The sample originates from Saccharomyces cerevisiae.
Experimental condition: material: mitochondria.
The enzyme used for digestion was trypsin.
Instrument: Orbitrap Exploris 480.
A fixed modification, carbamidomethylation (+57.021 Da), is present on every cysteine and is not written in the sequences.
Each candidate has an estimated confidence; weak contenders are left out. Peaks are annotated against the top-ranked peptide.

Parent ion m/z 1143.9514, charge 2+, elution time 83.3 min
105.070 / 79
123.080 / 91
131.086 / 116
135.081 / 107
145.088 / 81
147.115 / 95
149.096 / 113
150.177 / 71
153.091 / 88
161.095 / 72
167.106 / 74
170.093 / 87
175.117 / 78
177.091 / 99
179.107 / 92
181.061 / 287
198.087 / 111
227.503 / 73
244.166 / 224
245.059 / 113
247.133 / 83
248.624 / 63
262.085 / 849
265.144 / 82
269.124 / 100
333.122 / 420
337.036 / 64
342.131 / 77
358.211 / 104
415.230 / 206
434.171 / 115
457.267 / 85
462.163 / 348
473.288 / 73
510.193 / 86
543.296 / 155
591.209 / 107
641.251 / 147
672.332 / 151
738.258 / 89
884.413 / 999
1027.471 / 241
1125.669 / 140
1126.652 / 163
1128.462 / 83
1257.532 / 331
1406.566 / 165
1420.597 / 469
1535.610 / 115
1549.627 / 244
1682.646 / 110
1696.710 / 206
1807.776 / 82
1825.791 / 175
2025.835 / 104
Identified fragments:
- y1, 147.115
- y2, 244.166
- y3, 358.211
- y4, 415.230
- y5, 543.296
- y6, 672.332
- y8, 884.413
- y9, 1027.471
- y11, 1257.532
- y12, 1420.597
- y13, 1549.627
- y14, 1696.710
- y17, 2025.835
- b2, 262.085
- b3, 333.122
- b4, 462.163
- b5, 591.209
- b2-CH4SO, 198.087
- b2-NH3, 245.059
- b3-CH4SO, 269.124
- a4, 434.171
- int. PDE, 342.131
- int. PDEQGN, 641.251
Assignment: NM(+15.99)AEEFEYDDE(+14.02)PDEQGNPK [0.85]
Mass error: -1.1 ppm
Bonds covered: 15 of 18
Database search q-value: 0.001
Order not shown by the fragments: N1-M2, P12-D13